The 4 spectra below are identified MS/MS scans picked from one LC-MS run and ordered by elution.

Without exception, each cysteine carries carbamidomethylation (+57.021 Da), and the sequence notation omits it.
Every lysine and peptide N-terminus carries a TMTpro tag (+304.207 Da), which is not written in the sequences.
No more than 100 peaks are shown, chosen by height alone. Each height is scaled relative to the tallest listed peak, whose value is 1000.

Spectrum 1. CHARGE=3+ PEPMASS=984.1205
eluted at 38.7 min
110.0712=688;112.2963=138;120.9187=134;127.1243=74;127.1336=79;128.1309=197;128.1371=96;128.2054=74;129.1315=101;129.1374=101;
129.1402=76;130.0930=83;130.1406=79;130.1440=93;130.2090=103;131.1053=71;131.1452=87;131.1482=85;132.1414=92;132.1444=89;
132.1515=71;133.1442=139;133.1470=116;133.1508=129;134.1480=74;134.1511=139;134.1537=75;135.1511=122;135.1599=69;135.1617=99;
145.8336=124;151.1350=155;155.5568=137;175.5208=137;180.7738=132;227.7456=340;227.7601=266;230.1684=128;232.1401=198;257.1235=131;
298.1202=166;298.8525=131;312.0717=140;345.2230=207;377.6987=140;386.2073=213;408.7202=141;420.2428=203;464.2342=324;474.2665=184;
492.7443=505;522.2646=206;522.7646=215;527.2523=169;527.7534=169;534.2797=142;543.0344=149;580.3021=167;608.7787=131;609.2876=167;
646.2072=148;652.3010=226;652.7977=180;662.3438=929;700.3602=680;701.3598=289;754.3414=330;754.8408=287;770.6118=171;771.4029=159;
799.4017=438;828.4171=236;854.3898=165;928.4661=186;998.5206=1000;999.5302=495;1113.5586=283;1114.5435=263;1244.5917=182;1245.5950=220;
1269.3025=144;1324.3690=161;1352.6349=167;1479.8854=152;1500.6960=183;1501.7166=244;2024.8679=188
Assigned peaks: 110.0712 is immonium H | 127.1243 is reporter | 127.1336 is reporter | 128.1309 is reporter | 128.1371 is reporter | 129.1315 is reporter | 129.1374 is reporter | 129.1402 is reporter | 130.1406 is reporter | 130.1440 is reporter | 131.1452 is reporter | 131.1482 is reporter | 132.1414 is reporter | 132.1444 is reporter | 132.1515 is reporter | 133.1442 is reporter | 133.1470 is reporter | 133.1508 is reporter | 134.1480 is reporter | 134.1511 is reporter | 134.1537 is reporter | 135.1511 is reporter | 135.1599 is reporter | 135.1617 is reporter | 232.1401 is y2 | 257.1235 is int GAQ | 345.2230 is y3 | 420.2428 is b1 | 464.2342 is b5²⁺ | 474.2665 is y4 | 492.7443 is b6²⁺ | 527.2523 is b7-H2O²⁺ | 527.7534 is b7-H2O²⁺ M+1 | 534.2797 is b2 | 608.7787 is b8-H2O²⁺ | 609.2876 is b8-NH3²⁺ | 652.3010 is b9-H2O²⁺ | 652.7977 is b9-H2O²⁺ M+1 | 662.3438 is b3 | 700.3602 is y6 | 701.3598 is y6 M+1 | 754.3414 is b11²⁺ | 754.8408 is b11²⁺ M+1 | 771.4029 is a4 | 799.4017 is b4 | 828.4171 is y7 | 998.5206 is y9 | 999.5302 is y9 M+1 | 1113.5586 is y10 | 1244.5917 is y11 | 1245.5950 is y11 M+1 | 1500.6960 is y14
Proposed peptides:
1. DNQHQGSYSEGAQMN[Deamidated]GIQPEEIGR: 99%
Calculated monoisotopic mass: 2949.3484 Da
Cleavages seen: 16 of 23

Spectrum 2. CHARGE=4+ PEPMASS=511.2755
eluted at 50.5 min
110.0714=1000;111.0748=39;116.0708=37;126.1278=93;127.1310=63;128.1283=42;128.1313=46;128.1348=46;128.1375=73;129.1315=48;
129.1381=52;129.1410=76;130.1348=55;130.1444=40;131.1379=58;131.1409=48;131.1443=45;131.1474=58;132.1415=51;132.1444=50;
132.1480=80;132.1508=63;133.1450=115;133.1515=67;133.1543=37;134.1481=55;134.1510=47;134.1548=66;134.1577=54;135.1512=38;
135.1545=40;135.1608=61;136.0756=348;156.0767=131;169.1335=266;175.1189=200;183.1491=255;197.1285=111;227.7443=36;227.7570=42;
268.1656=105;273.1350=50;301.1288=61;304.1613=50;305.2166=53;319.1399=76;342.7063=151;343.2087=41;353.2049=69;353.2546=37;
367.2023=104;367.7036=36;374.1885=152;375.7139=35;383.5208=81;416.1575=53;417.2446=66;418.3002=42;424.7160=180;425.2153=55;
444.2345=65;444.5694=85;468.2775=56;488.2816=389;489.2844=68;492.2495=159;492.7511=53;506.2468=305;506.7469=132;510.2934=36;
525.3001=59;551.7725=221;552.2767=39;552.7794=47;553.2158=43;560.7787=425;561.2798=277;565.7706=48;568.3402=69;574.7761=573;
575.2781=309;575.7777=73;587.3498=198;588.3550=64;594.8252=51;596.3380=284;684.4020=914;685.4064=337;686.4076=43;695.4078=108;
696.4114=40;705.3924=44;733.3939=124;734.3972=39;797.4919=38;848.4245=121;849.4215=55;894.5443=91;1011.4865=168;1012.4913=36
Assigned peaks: 110.0714 is immonium H | 111.0748 is immonium H M+1 | 126.1278 is reporter | 127.1310 is reporter | 128.1283 is reporter | 128.1313 is reporter | 128.1348 is reporter | 128.1375 is reporter | 129.1315 is reporter | 129.1381 is reporter | 129.1410 is reporter | 130.1348 is reporter | 130.1444 is reporter | 131.1379 is reporter | 131.1409 is reporter | 131.1443 is reporter | 131.1474 is reporter | 132.1415 is reporter | 132.1444 is reporter | 132.1480 is reporter | 132.1508 is reporter | 133.1450 is reporter | 133.1515 is reporter | 133.1543 is reporter | 134.1481 is reporter | 134.1510 is reporter | 134.1548 is reporter | 134.1577 is reporter | 135.1512 is reporter | 135.1545 is reporter | 135.1608 is reporter | 136.0756 is immonium Y | 169.1335 is int PV-CO | 175.1189 is y1 | 197.1285 is int PV | 268.1656 is int PVA | 273.1350 is int YH-CO | 301.1288 is int YH | 304.1613 is y2 | 305.2166 is tag ion | 342.7063 is y6²⁺ | 343.2087 is y6²⁺ M+1 | 367.2023 is b4²⁺ | 367.7036 is b4²⁺ M+1 | 383.5208 is b7³⁺ | 416.1575 is int HN[Deamidated]Y | 417.2446 is y3 | 424.7160 is b5²⁺ | 425.2153 is b5²⁺ M+1 | 468.2775 is b1 | 488.2816 is y4 | 489.2844 is y4 M+1 | 506.2468 is b6²⁺ | 506.7469 is b6²⁺ M+1 | 510.2934 is int PVALE | 525.3001 is b2 | 553.2158 is int HN[Deamidated]YH | 565.7706 is b7-H2O²⁺ | 568.3402 is a3 | 574.7761 is b7²⁺ | 575.2781 is b7²⁺ M+1 | 575.7777 is b7²⁺ M+2 | 587.3498 is y5 | 588.3550 is y5 M+1 | 596.3380 is b3 | 684.4020 is y6 | 685.4064 is y6 M+1 | 686.4076 is y6 M+2 | 733.3939 is b4 | 734.3972 is b4 M+1 | 797.4919 is y7 | 848.4245 is b5 | 849.4215 is b5 M+1 | 894.5443 is y8 | 1011.4865 is b6 | 1012.4913 is b6 M+1
Proposed peptides:
1. YGAHN[Deamidated]YHPLPVALER: 99%
Calculated monoisotopic mass: 2041.0706 Da
Cleavages seen: 14 of 14

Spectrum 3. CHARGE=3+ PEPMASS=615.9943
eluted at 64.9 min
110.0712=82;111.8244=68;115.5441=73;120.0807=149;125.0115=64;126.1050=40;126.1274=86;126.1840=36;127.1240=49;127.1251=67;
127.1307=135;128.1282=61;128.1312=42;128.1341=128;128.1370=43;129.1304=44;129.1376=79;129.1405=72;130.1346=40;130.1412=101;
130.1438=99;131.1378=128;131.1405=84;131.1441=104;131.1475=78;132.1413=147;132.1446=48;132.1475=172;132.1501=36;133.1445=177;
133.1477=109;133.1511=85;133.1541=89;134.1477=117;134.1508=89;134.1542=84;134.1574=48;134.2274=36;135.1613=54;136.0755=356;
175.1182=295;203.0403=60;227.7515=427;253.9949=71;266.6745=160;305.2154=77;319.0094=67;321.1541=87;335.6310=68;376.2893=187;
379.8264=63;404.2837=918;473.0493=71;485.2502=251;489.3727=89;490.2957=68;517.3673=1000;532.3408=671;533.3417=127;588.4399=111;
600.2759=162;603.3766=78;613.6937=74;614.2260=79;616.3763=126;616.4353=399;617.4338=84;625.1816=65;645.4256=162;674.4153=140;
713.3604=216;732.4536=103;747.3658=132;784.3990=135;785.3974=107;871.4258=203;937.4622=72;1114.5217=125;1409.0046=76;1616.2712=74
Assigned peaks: 120.0807 is immonium F | 126.1274 is reporter | 127.1240 is reporter | 127.1251 is reporter | 127.1307 is reporter | 128.1282 is reporter | 128.1312 is reporter | 128.1341 is reporter | 128.1370 is reporter | 129.1304 is reporter | 129.1376 is reporter | 129.1405 is reporter | 130.1346 is reporter | 130.1412 is reporter | 130.1438 is reporter | 131.1378 is reporter | 131.1405 is reporter | 131.1441 is reporter | 131.1475 is reporter | 132.1413 is reporter | 132.1446 is reporter | 132.1475 is reporter | 132.1501 is reporter | 133.1445 is reporter | 133.1477 is reporter | 133.1511 is reporter | 133.1541 is reporter | 134.1477 is reporter | 134.1508 is reporter | 134.1542 is reporter | 134.1574 is reporter | 135.1613 is reporter | 136.0755 is immonium Y | 175.1182 is y1 | 305.2154 is tag ion | 321.1541 is y2-NH3 | 376.2893 is a1 | 404.2837 is b1 | 485.2502 is y3 | 532.3408 is b2 | 533.3417 is b2 M+1 | 600.2759 is y4 | 645.4256 is b3 | 713.3604 is y5 | 732.4536 is b4 | 784.3990 is y6 | 785.3974 is y6 M+1 | 871.4258 is y7 | 1114.5217 is y9
Proposed peptides:
1. VQISNESAIDFYR: 99%
Calculated monoisotopic mass: 1844.9593 Da
Cleavages seen: 10 of 12

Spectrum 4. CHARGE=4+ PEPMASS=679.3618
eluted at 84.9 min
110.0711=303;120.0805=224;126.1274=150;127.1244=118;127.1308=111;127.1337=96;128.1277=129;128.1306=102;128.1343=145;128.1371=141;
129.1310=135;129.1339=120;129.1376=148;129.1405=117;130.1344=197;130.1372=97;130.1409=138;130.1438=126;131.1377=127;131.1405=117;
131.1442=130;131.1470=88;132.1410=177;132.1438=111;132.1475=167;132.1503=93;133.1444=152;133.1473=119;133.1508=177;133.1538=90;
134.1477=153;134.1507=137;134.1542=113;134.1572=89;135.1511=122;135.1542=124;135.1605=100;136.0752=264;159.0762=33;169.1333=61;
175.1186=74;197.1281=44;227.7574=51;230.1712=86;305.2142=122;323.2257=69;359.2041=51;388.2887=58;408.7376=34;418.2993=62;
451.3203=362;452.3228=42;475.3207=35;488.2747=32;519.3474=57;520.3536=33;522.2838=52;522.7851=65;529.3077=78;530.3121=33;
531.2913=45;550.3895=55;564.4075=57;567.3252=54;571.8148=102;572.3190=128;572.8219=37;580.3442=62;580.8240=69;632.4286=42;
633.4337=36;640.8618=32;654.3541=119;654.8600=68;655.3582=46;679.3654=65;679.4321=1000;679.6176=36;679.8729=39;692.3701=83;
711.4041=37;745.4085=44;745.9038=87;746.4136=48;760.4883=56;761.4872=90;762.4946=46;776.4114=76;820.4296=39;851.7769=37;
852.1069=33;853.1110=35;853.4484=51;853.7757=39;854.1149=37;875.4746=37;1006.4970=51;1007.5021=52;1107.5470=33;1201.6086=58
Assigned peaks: 110.0711 is immonium H | 120.0805 is immonium F | 126.1274 is reporter | 127.1244 is reporter | 127.1308 is reporter | 127.1337 is reporter | 128.1277 is reporter | 128.1306 is reporter | 128.1343 is reporter | 128.1371 is reporter | 129.1310 is reporter | 129.1339 is reporter | 129.1376 is reporter | 129.1405 is reporter | 130.1344 is reporter | 130.1372 is reporter | 130.1409 is reporter | 130.1438 is reporter | 131.1377 is reporter | 131.1405 is reporter | 131.1442 is reporter | 131.1470 is reporter | 132.1410 is reporter | 132.1438 is reporter | 132.1475 is reporter | 132.1503 is reporter | 133.1444 is reporter | 133.1473 is reporter | 133.1508 is reporter | 133.1538 is reporter | 134.1477 is reporter | 134.1507 is reporter | 134.1542 is reporter | 134.1572 is reporter | 135.1511 is reporter | 135.1542 is reporter | 135.1605 is reporter | 136.0752 is immonium Y | 159.0762 is int GT | 175.1186 is y1 | 305.2142 is tag ion | 359.2041 is b3²⁺ | 408.7376 is b4²⁺ | 522.2838 is b7-H2O²⁺ | 522.7851 is b7-NH3²⁺ | 529.3077 is y5 | 530.3121 is y5 M+1 | 531.2913 is b7²⁺ | 571.8148 is b8-H2O²⁺ | 572.3190 is b8-NH3²⁺ | 572.8219 is b8-NH3²⁺ M+1 | 580.3442 is b2 | 580.8240 is b8²⁺ | 654.3541 is b9²⁺ | 654.8600 is b9²⁺ M+1 | 655.3582 is b9²⁺ M+2 | 692.3701 is y6 | 745.4085 is b11-H2O²⁺ | 745.9038 is b11-NH3²⁺ | 820.4296 is y7 | 1006.4970 is y9 | 1007.5021 is y9 M+1 | 1107.5470 is y10
Proposed peptides:
1. FQHVGTSVFLSVTGEQYGSPIR selected as M+1: 99%
Calculated monoisotopic mass: 2712.4196 Da
Cleavages seen: 12 of 21

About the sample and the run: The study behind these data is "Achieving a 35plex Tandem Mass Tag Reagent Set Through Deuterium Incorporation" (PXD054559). The sample was obtained from Homo sapiens. Experimental condition: material: cells. Digestion of the proteins employed trypsin. The fragmentation method was HCD.